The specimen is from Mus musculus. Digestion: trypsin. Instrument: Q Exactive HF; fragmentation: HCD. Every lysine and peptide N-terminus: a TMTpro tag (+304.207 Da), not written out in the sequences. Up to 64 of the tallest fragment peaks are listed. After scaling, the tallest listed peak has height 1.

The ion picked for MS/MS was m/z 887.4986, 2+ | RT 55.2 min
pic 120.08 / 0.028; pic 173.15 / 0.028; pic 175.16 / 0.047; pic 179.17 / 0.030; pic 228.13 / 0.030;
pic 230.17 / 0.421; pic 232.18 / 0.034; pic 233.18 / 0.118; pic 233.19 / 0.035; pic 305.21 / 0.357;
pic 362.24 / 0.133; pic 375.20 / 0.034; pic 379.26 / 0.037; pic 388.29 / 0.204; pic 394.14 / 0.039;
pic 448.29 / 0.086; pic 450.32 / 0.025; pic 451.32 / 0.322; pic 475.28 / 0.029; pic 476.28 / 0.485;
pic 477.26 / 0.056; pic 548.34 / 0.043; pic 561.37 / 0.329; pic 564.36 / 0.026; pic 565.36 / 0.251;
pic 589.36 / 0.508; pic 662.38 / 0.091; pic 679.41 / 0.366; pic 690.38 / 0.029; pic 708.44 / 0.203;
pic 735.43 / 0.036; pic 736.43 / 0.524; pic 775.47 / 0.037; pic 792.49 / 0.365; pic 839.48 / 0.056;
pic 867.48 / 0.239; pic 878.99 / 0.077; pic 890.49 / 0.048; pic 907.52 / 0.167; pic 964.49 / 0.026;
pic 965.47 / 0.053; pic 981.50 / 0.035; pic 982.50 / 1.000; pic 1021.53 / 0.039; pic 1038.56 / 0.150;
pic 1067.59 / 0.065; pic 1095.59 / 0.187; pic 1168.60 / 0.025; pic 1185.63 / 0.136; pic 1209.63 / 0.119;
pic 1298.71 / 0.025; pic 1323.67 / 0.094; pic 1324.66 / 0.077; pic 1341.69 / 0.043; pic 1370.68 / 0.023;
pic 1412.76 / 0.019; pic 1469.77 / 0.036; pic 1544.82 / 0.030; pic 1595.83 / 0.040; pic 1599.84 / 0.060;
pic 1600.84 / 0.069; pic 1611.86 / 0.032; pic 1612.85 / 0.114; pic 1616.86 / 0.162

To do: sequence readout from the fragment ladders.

The precursor appears at m/z 887.4986 with charge 2+; its neutral mass is 1772.983 Da.

y ladder (C-terminus first), start = water + proton (19.018):
y1 451.32: +432.30 = K(+304.21)
y2 565.36: +114.04 = N
y3 679.41: +114.05 = N
y4 792.49: +113.08 = L/I
y5 907.52: +115.03 = D
y6 1038.56: +131.04 = M
y7 1185.63: +147.07 = F
y8 1298.71: +113.08 = L/I
y9 1412.76: +114.05 = N
Delta (MH+ - last y): 361.23 = G with the terminal +304.21

b series (read from the N-terminus; start 1.007, a proton):
b1 362.24: +361.23 = G with the terminal +304.21
b2 476.28: +114.04 = N
b3 589.36: +113.08 = L/I
b4 736.43: +147.07 = F
b5 867.48: +131.05 = M
b6 982.50: +115.02 = D
b7 1095.59: +113.09 = L/I
b8 1209.63: +114.04 = N
b9 1323.67: +114.04 = N
Subtracting water and the last b ion from MH+: 432.31 = K(+304.21)

Match = GNLFMDINNK, mass (calc.) = 1772.974 Da. Telling L from I takes more than these masses.

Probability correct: 99%
Peak labels: Imm-F (120.08), internal NL (228.13), intact tag (305.21), b1 (362.24), internal NLF (375.20), internal FMD (394.14), a2 (448.29), y1 (451.32), b2 (476.28), y2-NH3 (548.34), a3 (561.37), y2 (565.36), b3 (589.36), y3-NH3 (662.38), y3 (679.41), a4 (708.44), b4 (736.43), y4-NH3 (775.47), y4 (792.49), a5 (839.48), b5 (867.48), parent-NH3++ (878.99), y5-NH3 (890.49), y5 (907.52), b6-H2O (964.49), b6-NH3 (965.47), b6 (982.50), y6-NH3 (1021.53), y6 (1038.56), a7 (1067.59), b7 (1095.59), y7-NH3 (1168.60), y7 (1185.63), b8 (1209.63), y8 (1298.71), b9 (1323.67), y9 (1412.76)